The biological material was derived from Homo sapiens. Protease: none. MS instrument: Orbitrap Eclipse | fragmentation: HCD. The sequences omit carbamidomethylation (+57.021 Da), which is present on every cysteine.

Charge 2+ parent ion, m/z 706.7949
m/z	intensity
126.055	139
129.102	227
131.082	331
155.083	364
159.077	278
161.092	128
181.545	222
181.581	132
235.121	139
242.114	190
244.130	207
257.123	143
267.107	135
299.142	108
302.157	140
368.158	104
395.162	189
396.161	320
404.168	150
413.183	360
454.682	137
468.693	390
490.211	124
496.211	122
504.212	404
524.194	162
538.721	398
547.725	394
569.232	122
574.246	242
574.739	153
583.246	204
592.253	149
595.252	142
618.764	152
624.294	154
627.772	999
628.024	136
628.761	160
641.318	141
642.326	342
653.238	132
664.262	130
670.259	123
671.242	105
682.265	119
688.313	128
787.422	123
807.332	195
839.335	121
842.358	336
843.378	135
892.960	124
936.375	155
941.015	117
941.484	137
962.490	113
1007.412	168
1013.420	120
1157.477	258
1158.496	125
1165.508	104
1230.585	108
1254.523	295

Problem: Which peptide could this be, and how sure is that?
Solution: SAPGSGNPCHEASAA 99%

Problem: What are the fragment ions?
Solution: 161.09 -> y2 | 842.36 -> y8 | 1013.42 -> y10 | 1157.48 -> y12 | 1254.52 -> y13 | 627.77 -> y13(2+) | 159.08 -> b2 | 547.73 -> b11(2+) | 583.25 -> b12(2+) | 618.76 -> y13-H2O(2+) | 538.72 -> b11-H2O(2+) | 574.25 -> b12-H2O(2+) | 574.74 -> b12-NH3(2+) | 131.08 -> a2 | 242.11 -> int PGS | 413.18 -> int PGSGN | 524.19 -> int PCHE | 682.27 -> int PCHEAS

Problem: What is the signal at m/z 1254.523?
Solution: What appears at m/z 1254.523 is y13, namely the last 13 residues (PGSGNPCHEASAA), charge 1+.

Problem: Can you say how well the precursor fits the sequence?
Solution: The calculated value is m/z 706.7966, and the resulting error is -2.4 ppm.

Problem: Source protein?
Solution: Dermcidin (DCD, P81605), residues 26 to 40.